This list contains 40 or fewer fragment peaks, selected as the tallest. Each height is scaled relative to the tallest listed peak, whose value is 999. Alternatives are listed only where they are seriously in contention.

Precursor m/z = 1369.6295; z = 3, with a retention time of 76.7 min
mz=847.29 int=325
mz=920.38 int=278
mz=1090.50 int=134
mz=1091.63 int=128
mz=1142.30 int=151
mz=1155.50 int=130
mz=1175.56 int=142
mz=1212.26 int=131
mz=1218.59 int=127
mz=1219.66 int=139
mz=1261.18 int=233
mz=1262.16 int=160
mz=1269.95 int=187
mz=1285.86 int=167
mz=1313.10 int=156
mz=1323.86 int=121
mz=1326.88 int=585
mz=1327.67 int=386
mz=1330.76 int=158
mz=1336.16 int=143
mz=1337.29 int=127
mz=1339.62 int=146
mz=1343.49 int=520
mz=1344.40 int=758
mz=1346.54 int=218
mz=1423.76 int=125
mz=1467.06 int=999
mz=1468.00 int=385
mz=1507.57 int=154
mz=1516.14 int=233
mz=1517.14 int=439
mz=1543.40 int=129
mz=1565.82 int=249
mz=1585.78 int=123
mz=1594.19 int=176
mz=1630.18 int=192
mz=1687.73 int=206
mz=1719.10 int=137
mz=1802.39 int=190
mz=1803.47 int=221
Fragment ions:
1467.06: y27²⁺
1343.49: y25²⁺
920.38: y8
1565.82: y29²⁺
1516.14: y28²⁺
1687.73: y31²⁺
1630.18: b31²⁺ or y30²⁺
1802.39: y33²⁺
1594.19: b30²⁺
1285.86: y24²⁺
1313.10: y36³⁺
1175.56: b11
1090.50: y10
1212.26: y23²⁺
1155.50: y22²⁺
1218.59: y12
Peptide call: GILGYTEDQVVSC[+57.0215]DFNSNSH[+57.0215]SSTFDAGAGIALNDNFVK
Probability correct: 25%
Alternative assignments: GILGYTEDQVVSC[+57.0215]DFNSNSHSSTFD[+57.0215]AGAGIALNDNFVK (10%)
Positional isomers that this scan does not fully resolve.

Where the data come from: Proteins were digested with trypsin. Precursors were fragmented using CID. Low-resolution MS/MS; allow 0.5 m/z on fragment masses.